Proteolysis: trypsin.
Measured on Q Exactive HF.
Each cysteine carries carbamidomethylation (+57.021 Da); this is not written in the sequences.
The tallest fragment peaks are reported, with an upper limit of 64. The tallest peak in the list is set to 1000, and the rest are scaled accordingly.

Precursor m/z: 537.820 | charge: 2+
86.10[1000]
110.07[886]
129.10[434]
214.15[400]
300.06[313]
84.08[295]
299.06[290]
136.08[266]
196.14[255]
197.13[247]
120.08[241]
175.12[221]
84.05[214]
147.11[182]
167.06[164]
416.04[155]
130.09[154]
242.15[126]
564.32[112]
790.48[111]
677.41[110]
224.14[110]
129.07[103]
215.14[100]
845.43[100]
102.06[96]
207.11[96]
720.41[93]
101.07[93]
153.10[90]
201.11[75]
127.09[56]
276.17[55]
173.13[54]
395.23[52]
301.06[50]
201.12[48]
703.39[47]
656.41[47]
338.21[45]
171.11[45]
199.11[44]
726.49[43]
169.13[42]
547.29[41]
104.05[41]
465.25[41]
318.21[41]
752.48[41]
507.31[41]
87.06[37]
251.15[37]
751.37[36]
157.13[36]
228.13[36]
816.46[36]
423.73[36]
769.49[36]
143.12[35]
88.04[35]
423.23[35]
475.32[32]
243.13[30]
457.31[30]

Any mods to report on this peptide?
Yes. To report: oxidation on M7 and carbamylation on K8.

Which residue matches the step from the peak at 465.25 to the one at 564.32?
The match is valine (V): gap 99.07, residue mass 99.07.

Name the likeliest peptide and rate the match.
QILGVVM[Oxidation]K[Carbamyl]K
Estimated confidence: strong

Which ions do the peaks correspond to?
84.05 = immonium Q-NH3; 84.08 = immonium K-NH3; 86.10 = immonium L/I; 101.07 = a1; 104.05 = immonium M; 129.10 = y1-H2O; 130.09 = y1-NH3; 147.11 = y1; 214.15 = a2; 224.14 = b2-H2O; 242.15 = b2; 318.21 = y2; 338.21 = b3-NH3; 395.23 = b4-NH3; 465.25 = y3; 547.29 = y4-NH3; 564.32 = y4; 656.41 = y6-CH4SO; 703.39 = y6-NH3; 720.41 = y6; 769.49 = y7-CH4SO; 816.46 = y7-NH3